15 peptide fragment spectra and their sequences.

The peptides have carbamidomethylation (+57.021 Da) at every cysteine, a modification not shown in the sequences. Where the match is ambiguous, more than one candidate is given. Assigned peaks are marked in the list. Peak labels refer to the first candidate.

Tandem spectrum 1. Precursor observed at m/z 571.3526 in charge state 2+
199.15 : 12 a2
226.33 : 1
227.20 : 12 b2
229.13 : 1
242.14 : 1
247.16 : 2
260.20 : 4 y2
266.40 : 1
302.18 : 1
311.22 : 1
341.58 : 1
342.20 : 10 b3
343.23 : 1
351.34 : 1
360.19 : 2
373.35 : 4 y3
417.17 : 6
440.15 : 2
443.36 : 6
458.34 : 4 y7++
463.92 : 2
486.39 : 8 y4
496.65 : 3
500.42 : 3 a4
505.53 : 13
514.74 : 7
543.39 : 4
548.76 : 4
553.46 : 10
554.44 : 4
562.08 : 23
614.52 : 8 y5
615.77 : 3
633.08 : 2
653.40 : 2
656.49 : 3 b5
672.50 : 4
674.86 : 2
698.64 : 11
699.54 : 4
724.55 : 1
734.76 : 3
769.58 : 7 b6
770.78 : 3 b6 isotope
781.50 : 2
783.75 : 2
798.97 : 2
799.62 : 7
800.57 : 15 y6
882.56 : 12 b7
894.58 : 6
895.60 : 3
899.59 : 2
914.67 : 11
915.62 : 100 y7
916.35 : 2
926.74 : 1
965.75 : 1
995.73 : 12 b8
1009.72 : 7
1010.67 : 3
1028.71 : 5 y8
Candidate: LLDWQLLIK
Match probability: 0.99

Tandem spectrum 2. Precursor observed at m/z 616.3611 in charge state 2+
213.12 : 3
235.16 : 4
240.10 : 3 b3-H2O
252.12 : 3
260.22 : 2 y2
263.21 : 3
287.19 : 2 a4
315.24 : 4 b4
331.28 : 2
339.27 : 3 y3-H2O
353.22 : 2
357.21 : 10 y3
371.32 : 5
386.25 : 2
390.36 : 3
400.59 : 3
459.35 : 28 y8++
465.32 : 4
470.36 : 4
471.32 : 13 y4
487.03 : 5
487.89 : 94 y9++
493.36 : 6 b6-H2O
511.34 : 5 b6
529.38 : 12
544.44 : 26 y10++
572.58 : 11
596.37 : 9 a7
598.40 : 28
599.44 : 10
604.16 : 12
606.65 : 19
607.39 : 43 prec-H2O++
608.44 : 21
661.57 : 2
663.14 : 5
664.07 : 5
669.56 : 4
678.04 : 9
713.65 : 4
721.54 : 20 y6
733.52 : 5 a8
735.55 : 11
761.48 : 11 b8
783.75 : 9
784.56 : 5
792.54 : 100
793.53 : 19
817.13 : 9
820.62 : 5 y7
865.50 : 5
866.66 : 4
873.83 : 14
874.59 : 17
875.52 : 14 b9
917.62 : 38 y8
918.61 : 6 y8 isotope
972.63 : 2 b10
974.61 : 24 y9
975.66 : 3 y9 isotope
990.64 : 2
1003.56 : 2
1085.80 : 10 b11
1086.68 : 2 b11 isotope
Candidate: SGIGPVIHNPIK
Match probability: 0.99

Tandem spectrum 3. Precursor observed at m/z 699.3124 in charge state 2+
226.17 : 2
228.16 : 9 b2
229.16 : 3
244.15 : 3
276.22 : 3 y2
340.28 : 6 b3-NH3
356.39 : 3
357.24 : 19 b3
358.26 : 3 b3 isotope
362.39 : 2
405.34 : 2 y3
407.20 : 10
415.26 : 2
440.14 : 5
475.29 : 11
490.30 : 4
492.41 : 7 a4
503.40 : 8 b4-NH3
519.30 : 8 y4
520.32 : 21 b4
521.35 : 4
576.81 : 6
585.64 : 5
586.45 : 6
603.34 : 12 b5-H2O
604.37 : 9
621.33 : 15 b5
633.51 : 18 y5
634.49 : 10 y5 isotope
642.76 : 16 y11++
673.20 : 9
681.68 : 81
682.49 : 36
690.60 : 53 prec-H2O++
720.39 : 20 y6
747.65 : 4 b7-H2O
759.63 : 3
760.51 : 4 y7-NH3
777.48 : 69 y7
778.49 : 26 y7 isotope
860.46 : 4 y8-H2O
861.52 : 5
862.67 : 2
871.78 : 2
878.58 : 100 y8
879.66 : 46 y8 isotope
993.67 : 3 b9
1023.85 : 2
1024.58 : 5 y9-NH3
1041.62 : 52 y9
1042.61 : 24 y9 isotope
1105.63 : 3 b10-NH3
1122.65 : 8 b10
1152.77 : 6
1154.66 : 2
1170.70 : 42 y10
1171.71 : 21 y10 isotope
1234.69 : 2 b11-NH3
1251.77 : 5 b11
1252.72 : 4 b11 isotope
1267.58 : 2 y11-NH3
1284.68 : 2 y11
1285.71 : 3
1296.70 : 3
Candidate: INEYTGSNNEEK
Match probability: 0.99

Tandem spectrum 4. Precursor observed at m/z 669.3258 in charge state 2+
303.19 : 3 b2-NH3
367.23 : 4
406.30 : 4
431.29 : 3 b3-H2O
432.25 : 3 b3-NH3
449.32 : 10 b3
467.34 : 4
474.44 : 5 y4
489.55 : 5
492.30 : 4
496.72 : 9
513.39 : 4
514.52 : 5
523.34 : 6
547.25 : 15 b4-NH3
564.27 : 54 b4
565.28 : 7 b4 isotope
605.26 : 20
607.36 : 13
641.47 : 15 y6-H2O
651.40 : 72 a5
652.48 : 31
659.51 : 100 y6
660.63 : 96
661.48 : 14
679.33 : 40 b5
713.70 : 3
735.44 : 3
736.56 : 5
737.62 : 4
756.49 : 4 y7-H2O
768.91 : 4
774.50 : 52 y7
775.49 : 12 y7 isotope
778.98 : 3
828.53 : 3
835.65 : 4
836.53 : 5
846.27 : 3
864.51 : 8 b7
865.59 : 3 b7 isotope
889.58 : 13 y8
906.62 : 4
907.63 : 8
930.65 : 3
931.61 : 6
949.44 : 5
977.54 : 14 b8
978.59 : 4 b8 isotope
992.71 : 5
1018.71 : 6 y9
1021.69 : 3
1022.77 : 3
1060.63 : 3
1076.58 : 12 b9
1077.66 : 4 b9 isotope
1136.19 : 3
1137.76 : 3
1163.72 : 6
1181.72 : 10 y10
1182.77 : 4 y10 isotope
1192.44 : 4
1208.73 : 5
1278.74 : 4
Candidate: RYEDDGQLVSR
Match probability: 0.99

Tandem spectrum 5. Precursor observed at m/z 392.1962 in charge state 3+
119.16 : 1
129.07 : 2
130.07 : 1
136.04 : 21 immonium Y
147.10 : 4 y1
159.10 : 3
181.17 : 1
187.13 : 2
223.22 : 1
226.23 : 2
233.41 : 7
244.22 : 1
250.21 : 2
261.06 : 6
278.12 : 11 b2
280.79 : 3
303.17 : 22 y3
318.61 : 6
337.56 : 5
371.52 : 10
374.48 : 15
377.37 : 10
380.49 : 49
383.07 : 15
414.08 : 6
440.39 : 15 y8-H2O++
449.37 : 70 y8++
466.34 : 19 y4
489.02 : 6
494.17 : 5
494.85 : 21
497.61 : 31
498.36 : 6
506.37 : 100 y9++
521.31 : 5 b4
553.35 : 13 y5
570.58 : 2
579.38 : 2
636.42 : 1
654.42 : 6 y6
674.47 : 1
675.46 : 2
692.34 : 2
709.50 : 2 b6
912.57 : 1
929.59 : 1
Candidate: YNDKTSYGVK
Match probability: 0.99

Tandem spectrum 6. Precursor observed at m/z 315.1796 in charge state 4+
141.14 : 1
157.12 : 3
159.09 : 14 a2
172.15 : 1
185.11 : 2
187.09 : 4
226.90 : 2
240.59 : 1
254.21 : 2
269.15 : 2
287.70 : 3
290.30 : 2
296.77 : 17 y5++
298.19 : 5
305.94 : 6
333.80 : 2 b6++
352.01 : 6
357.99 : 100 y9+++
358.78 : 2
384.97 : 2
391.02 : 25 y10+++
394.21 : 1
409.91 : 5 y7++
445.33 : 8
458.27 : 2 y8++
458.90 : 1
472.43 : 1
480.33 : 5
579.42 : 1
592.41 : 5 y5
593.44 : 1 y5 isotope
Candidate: SVRPPEPYKGK
Match probability: 0.99

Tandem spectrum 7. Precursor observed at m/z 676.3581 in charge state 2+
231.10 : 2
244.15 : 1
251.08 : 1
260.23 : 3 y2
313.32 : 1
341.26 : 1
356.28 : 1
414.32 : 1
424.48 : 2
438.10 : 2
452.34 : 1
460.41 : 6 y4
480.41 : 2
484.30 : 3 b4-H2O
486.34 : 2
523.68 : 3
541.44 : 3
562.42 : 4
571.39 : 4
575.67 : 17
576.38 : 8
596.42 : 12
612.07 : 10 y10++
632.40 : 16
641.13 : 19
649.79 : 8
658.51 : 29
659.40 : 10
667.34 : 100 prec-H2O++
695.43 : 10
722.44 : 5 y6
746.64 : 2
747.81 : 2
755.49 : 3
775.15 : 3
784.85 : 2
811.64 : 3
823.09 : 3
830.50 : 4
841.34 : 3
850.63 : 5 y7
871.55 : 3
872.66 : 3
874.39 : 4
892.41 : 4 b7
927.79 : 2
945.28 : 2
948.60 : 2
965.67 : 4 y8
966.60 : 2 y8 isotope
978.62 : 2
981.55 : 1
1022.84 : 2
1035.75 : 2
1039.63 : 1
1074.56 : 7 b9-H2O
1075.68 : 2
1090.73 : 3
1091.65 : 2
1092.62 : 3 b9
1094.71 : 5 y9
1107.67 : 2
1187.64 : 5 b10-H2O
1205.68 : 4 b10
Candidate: EKEDKFDSIIK
Match probability: 0.99

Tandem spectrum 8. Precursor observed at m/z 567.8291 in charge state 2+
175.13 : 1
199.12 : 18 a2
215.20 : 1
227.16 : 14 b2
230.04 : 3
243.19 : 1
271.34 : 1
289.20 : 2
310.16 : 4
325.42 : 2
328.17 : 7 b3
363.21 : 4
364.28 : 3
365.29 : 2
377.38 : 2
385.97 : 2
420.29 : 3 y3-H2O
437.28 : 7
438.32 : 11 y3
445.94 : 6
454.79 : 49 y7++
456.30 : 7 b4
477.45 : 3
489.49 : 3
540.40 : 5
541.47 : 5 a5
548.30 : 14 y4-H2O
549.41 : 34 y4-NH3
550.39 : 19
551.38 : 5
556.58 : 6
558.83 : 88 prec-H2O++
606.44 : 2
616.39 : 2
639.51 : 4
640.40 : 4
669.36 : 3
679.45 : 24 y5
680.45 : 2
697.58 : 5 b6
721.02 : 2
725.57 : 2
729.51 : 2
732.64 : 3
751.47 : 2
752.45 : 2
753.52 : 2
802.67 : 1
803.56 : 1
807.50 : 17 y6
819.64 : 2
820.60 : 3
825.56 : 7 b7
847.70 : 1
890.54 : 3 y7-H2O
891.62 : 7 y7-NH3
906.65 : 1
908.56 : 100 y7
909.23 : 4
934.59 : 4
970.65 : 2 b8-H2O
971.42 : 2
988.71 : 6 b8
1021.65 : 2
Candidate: LITQIQQYK
Match probability: 0.99

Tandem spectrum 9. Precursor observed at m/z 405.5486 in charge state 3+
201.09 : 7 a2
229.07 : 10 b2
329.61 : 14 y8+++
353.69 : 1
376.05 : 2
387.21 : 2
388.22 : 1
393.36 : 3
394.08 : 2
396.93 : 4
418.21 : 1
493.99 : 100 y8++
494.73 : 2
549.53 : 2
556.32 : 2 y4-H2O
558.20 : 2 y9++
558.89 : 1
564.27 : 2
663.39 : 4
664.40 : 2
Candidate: VEPAMIENRR
Match probability: 0.90

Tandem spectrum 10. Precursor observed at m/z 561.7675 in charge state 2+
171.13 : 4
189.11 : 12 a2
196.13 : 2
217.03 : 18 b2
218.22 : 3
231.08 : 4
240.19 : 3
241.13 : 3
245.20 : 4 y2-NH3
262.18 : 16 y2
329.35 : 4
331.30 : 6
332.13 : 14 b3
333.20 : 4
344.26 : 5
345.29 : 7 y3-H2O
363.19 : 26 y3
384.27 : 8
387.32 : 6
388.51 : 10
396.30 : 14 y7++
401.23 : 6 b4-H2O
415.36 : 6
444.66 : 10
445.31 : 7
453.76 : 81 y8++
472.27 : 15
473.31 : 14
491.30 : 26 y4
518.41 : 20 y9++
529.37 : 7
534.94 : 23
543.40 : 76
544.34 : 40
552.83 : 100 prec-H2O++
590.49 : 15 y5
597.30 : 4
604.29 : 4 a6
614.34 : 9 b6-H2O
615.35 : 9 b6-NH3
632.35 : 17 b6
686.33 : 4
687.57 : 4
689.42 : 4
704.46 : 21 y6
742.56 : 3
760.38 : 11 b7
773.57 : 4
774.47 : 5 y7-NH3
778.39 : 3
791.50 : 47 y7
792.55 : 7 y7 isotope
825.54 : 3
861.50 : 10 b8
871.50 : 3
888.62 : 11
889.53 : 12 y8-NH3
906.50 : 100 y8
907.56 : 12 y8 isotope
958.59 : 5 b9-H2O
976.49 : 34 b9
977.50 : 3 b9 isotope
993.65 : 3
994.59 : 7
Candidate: SEDSNVKTDK
Match probability: 0.99

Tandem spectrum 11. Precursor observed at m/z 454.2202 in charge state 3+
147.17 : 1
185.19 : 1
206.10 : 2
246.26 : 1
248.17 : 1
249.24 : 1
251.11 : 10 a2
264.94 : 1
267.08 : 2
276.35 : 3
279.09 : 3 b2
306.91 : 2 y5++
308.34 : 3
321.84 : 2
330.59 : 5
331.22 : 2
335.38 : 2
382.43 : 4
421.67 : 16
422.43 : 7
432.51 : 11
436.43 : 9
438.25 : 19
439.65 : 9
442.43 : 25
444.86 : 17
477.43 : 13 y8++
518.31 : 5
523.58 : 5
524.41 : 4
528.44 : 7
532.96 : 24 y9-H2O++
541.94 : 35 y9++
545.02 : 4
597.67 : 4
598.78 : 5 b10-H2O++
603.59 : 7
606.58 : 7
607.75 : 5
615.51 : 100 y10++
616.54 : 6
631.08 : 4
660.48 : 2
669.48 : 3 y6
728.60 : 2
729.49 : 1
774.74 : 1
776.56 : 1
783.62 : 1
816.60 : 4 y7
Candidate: MFEHFGHQVTK
Match probability: 0.99

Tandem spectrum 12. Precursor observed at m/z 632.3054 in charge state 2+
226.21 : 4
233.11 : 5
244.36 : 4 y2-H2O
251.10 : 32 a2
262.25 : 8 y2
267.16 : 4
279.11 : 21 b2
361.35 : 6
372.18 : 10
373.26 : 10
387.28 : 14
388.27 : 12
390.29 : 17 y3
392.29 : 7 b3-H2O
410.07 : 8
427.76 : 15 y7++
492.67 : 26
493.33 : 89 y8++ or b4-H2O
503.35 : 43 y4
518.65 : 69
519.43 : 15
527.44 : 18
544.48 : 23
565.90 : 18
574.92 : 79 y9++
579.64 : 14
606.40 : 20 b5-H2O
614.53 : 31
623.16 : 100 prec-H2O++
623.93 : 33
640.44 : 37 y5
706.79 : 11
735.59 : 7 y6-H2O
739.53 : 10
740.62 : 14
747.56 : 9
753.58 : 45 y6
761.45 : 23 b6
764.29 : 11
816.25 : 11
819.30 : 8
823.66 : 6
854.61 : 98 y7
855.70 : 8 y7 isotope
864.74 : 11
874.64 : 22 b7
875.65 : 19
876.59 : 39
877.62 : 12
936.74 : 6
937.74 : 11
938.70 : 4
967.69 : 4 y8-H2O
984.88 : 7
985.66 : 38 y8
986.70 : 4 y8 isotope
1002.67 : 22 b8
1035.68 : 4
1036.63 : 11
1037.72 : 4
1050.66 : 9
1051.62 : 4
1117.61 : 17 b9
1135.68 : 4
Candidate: DYMTLHLQDK
Match probability: 0.99

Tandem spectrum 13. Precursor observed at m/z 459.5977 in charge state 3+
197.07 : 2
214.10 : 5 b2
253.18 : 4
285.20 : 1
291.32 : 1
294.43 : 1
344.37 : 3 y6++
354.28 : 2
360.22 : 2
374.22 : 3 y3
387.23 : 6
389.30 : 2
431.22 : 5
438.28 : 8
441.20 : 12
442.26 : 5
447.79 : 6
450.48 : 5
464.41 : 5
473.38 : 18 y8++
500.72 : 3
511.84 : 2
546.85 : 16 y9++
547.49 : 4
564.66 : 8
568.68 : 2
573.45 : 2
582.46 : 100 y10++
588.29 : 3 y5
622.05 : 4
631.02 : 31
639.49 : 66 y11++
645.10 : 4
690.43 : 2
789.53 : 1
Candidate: VNAFEEVLTVKK
Match probability: 0.99

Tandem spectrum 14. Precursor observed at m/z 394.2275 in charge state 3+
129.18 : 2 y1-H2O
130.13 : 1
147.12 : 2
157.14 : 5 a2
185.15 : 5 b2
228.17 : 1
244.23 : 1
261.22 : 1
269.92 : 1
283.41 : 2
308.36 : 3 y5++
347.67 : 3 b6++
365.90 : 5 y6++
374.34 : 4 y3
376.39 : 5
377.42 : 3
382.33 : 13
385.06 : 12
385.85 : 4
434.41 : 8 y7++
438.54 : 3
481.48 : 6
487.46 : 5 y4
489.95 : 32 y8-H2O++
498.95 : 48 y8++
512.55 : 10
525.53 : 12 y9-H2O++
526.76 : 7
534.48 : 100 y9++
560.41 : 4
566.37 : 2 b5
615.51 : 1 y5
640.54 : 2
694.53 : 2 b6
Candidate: LAEHDKLINK
Match probability: 0.99

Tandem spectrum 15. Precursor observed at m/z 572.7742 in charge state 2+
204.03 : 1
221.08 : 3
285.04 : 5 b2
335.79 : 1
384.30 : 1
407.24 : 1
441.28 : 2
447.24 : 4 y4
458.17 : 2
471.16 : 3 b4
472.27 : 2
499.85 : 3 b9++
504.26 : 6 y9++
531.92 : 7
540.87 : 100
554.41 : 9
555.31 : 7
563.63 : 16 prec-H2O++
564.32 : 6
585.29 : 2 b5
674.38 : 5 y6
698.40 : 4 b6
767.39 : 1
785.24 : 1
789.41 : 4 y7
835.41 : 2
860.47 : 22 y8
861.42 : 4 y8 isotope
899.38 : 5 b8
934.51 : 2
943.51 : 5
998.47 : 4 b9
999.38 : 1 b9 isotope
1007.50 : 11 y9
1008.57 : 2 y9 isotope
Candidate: HM(ox)ADNISNVK
Match probability: 0.99

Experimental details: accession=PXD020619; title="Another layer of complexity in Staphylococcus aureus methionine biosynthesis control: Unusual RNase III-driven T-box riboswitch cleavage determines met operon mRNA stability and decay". In terms of species, the sample is from Staphylococcus aureus subsp. aureus str. Newman. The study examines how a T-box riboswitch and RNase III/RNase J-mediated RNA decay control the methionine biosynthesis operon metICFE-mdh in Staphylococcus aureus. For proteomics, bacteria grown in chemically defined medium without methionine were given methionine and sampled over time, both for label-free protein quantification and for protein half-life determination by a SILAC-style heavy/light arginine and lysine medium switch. The protein sample was treated with trypsin for digestion. Low-resolution MS/MS; allow 0.5 m/z on fragment masses.